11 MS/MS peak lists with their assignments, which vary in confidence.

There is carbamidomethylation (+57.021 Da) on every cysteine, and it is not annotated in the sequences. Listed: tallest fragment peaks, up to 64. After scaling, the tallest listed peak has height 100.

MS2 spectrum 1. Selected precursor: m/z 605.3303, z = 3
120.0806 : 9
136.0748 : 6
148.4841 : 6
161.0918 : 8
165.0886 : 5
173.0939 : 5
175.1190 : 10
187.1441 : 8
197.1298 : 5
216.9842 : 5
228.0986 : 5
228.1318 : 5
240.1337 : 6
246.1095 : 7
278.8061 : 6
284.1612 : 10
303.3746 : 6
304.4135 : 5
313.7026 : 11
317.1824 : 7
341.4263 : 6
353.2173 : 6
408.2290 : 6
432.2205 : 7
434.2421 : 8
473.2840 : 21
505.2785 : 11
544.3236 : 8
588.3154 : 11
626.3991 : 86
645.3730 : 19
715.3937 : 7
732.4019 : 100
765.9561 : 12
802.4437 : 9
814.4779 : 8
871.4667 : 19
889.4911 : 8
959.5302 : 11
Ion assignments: 175.12 y1, 473.28 y4, 544.32 y5, 645.37 y6, 732.40 y7, 959.53 y9, 246.11 b3, 228.10 b3-H2O, 161.09 a2, 284.16 int. VSP
Best candidate: STGVSPVVQNISTAIANR
Confidence in the match: 90%
Alternatives: n/a
Error: -0.2 ppm; Share of listed intensity explained: 40%; Order not shown by the fragments: S1-G3, V4-Q9, N10-I11, I15-N17

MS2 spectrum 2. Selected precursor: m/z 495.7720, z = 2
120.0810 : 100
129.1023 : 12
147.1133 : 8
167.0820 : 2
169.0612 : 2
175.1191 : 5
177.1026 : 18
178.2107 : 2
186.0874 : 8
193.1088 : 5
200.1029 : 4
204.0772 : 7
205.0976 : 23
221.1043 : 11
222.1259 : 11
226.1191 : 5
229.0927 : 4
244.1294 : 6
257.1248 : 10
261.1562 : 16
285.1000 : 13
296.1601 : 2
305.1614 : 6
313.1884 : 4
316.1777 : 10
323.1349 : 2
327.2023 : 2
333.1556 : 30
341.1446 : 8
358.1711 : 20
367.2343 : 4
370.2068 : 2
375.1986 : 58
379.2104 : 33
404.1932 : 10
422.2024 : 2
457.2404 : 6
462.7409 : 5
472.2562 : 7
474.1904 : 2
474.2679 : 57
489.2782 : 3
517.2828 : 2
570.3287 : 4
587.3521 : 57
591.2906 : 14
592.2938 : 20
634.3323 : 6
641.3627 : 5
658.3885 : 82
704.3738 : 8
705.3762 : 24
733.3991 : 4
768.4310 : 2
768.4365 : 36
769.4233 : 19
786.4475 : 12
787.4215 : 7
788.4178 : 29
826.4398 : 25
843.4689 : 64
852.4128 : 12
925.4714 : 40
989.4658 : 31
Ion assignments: 147.11 y1, 261.16 y2, 375.20 y3, 474.27 y4, 587.35 y5, 658.39 y6, 786.45 y7, 843.47 y8, 205.10 b2, 333.16 b3, 404.19 b4, 517.28 b5, 129.10 y1-H2O, 244.13 y2-NH3, 358.17 y3-NH3, 457.24 y4-NH3, 570.33 y5-NH3, 641.36 y6-NH3, 769.42 y7-NH3, 826.44 y8-NH3, 177.10 a2, 305.16 a3, 186.09 int. GQ, 200.10 int. QA, 229.09 int. NN, 257.12 int. GQA, 313.19 int. QAL, 327.20 int. LVN, 370.21 int. GQAL, 120.08 imm F
Best candidate: FGQALVNNK
Confidence in the match: 99%
Alternatives: n/a
Error: +0.0 ppm; Share of listed intensity explained: 64%; Protein match: Uncharacterized protein LOC113495986 (LOC113507796, A0A7E5X040); Order not shown by the fragments: none

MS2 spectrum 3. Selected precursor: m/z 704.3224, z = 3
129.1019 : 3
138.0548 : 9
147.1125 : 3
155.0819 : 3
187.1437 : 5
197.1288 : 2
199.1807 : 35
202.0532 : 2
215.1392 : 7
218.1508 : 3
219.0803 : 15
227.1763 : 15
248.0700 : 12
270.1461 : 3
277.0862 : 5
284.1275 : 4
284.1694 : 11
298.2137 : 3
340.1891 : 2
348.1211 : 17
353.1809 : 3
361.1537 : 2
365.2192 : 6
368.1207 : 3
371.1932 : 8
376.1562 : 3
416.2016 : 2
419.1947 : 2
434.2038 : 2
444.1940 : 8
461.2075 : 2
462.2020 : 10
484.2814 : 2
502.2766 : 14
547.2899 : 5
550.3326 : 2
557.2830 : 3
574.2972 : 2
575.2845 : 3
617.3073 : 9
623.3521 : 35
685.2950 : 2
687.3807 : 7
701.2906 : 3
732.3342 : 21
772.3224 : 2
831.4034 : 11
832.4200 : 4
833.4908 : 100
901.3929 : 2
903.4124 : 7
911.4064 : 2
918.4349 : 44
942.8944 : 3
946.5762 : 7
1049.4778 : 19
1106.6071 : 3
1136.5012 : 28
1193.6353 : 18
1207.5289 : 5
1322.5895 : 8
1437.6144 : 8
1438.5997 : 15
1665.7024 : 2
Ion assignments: 147.11 y1, 218.15 y2, 365.22 y3, 502.28 y4, 617.31 y5, 732.33 y6, 831.40 y7, 416.20 y7++, 918.43 y8, 1049.48 y9, 1136.50 y10, 1207.53 y11, 1322.59 y12, 1437.61 y13, 1665.70 y15, 227.18 b2, 298.21 b3, 574.30 b5, 903.41 b8, 129.10 y1-H2O, 901.39 y8-NH3, 199.18 a2, 219.08 int. AM(ox), 277.09 int. M(ox)E, 348.12 int. AM(ox)E, 368.12 int. DDH, 376.16 int. M(ox)EV, 461.21 int. IAM(ox)E
Best candidate: IIAM(ox)EVDDASMSVDDHFAK selected as M+1
Confidence in the match: 90%
Alternatives: n/a
Share of listed intensity explained: 48%; Order not shown by the fragments: none

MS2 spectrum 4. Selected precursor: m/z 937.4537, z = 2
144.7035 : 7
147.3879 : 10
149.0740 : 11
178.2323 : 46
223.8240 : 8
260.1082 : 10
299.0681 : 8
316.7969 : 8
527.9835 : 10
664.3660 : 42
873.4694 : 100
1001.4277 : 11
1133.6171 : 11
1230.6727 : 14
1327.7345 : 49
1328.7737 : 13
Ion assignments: 873.47 y9, 1133.62 y11, 1230.67 y12, 1327.73 y13, 664.37 y13++, 260.11 b2, 1001.43 b9
Best candidate: MQGDDPPFLPVGTDVSAK
Confidence in the match: 90%
Alternatives: n/a
Error: +0.0 ppm; Share of listed intensity explained: 66%; Order not shown by the fragments: M1-Q2, G3-D5, F8-L9, P10-K18

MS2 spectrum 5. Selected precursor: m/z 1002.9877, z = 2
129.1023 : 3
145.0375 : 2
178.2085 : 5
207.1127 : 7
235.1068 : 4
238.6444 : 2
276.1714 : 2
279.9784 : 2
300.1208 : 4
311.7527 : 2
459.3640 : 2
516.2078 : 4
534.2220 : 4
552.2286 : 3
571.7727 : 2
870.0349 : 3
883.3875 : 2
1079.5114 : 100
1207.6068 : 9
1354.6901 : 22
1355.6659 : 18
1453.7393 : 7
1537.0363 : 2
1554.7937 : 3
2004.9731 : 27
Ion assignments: 883.39 y7, 1079.51 y9, 1207.61 y10, 1453.74 y12, 1554.79 y13, 235.11 b2, 552.23 b5, 534.22 b5-H2O, 207.11 a2, 2004.97 parent, 276.17 int. FK
Best candidate: SFSETVFKPVSQENSYR
Confidence in the match: 90%
Alternatives: n/a
Error: +1.0 ppm; Share of listed intensity explained: 70%; Protein match: F-actin monooxygenase (LOC113503945, A0A7E5WP12); Order not shown by the fragments: S1-F2, S3-E4, V6-F7, P9-V10, S11-R17

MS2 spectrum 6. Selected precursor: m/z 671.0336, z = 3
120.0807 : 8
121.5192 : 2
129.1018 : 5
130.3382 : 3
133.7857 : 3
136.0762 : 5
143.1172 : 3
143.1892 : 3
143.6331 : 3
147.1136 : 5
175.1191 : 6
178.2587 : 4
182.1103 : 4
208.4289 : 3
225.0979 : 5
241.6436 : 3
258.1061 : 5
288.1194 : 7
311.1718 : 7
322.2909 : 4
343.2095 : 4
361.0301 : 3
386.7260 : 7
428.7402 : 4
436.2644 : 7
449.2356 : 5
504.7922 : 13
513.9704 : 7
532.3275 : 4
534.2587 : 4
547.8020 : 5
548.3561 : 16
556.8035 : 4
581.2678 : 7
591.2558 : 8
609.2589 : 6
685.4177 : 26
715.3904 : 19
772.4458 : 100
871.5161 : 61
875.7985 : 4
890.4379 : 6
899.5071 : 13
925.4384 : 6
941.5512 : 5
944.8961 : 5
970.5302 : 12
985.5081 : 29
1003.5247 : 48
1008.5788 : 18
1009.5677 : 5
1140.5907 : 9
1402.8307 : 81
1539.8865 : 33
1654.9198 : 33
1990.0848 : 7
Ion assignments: 175.12 y1, 548.36 y4, 685.42 y5, 343.21 y5++, 772.45 y6, 386.73 y6++, 871.52 y7, 436.26 y7++, 1008.58 y8, 504.79 y8++, 1402.83 y12, 1539.89 y13, 1654.92 y14, 609.26 b6, 890.44 b9, 1003.52 b10, 1140.59 b11, 591.26 b6-H2O, 985.51 b10-H2O, 581.27 a6, 225.10 int. SH, 532.33 int. PLALH, 120.08 imm F
Best candidate: EGGIDHPLALHVSHLFIR
Confidence in the match: 99%
Alternatives: n/a
Error: -0.5 ppm; Share of listed intensity explained: 75%; Protein match: Glutamate--cysteine ligase (LOC113492726, A0A7E5VCZ2); Order not shown by the fragments: E1-I4, P7-A9, L15-I17

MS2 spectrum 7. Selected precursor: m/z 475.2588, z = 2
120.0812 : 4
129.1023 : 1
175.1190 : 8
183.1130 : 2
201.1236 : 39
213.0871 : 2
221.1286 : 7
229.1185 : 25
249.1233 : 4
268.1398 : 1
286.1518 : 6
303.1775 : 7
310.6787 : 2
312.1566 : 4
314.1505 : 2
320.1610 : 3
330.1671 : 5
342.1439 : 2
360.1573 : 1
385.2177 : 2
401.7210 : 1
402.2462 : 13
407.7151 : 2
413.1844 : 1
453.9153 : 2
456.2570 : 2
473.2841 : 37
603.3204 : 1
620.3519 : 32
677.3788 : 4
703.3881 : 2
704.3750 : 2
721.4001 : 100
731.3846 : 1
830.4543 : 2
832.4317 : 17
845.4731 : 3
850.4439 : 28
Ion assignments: 175.12 y1, 303.18 y2, 402.25 y3, 473.28 y4, 620.35 y5, 310.68 y5++, 721.40 y6, 850.44 y7, 229.12 b2, 330.17 b3, 286.15 y2-NH3, 385.22 y3-NH3, 456.26 y4-NH3, 603.32 y5-NH3, 703.39 y6-H2O, 704.38 y6-NH3, 832.43 y7-H2O, 312.16 b3-H2O, 201.12 a2, 221.13 int. TF-CO, 249.12 int. TF, 320.16 int. TFA, 120.08 imm F
Best candidate: VETFAVQR
Confidence in the match: 99%
Alternatives: n/a
Error: +0.2 ppm; Share of listed intensity explained: 93%; Protein match: Ubiquitin conjugation factor E4 A (LOC113498635, A0A7E5W1M8); Order not shown by the fragments: none

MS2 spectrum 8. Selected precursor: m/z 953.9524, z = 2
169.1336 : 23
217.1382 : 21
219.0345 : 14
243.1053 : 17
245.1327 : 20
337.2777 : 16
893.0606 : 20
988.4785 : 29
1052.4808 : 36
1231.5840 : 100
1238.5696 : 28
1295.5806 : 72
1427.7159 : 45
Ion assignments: 1052.48 y8, 1238.57 y9, 1295.58 y10, 245.13 b2, 1231.58 y10-CH4SO, 1427.72 y12-CH4SO, 217.14 a2
Best candidate: LMGNPVGWLQELCM(ox)SR
Confidence in the match: 90%
Alternatives: n/a
Error: +0.2 ppm; Share of listed intensity explained: 73%; Order not shown by the fragments: L1-M2, G3-V6, L9-R16

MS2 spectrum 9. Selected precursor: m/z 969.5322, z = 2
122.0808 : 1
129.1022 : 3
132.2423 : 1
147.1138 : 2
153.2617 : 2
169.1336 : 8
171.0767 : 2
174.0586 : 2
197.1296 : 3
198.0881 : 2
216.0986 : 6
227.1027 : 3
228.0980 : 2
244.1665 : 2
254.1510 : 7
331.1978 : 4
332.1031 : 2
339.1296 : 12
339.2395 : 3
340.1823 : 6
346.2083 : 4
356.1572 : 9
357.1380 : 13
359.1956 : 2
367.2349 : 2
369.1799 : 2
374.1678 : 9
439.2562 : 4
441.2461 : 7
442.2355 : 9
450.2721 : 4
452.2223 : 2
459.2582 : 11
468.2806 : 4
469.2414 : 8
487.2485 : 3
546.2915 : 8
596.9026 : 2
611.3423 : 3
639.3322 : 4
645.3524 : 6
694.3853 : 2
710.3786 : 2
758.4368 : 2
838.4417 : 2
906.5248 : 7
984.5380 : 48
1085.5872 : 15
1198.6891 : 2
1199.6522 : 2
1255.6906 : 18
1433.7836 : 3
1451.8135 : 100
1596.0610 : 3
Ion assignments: 147.11 y1, 346.21 y3, 546.29 y5, 645.35 y6, 758.44 y7, 984.54 y9, 1085.59 y10, 1198.69 y11, 1255.69 y12, 1451.81 y14, 216.10 b2, 374.17 b4, 487.25 b5, 129.10 y1-H2O, 1433.78 y14-H2O, 198.09 b2-H2O, 356.16 b4-H2O, 357.14 b4-NH3, 469.24 b5-H2O, 459.26 a5, 169.13 int. PV-CO, 197.13 int. PV, 227.10 int. PE, 254.15 int. PVG, 359.20 int. STGL, 367.23 int. GLPV, 439.26 int. PEIV, 468.28 int. PVGLT, 639.33 int. PEIVAE
Best candidate: QSTGLPVGLTPEIVAEAQK
Confidence in the match: 99%
Alternatives: n/a
Error: +1.5 ppm; Share of listed intensity explained: 78%; Protein match: Partner of Y14 and mago (LOC113501787, A0A7E5WDT6); Order not shown by the fragments: Q1-S2, T3-G4, P6-V7, P11-E12, A15-E16, A17-Q18

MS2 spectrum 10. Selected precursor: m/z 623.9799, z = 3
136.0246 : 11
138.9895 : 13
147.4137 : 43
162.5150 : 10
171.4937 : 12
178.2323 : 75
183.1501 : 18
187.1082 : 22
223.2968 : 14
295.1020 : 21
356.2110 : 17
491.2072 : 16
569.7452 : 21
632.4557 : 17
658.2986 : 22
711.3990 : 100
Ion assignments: 711.40 y7, 356.21 y7++, 658.30 b6, 187.11 a2
Best candidate: DVSENIIDCLPIGEAPK
Confidence in the match: 60%
Alternatives: n/a

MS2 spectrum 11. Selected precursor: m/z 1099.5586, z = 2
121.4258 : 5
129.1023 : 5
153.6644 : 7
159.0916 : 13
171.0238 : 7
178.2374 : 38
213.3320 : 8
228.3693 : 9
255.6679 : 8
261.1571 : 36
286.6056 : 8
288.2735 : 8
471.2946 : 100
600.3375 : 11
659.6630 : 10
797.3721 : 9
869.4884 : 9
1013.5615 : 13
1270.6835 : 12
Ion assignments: 261.16 y2, 471.29 y4, 600.34 y5, 1013.56 y10, 129.10 y1-H2O, 159.09 imm W
Best candidate: LGWSEGQGLGAEGSGIVEPINK
Confidence in the match: 60%
Alternatives: n/a

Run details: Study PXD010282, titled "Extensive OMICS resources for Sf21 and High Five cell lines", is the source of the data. The study covers Spodoptera frugiperda and Trichoplusia ni. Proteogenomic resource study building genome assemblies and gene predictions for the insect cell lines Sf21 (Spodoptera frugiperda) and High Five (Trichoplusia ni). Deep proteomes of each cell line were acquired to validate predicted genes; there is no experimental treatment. Protease for the digest: trypsin. Where isotope peaks gave a fragment's charge, it was converted to its singly charged m/z.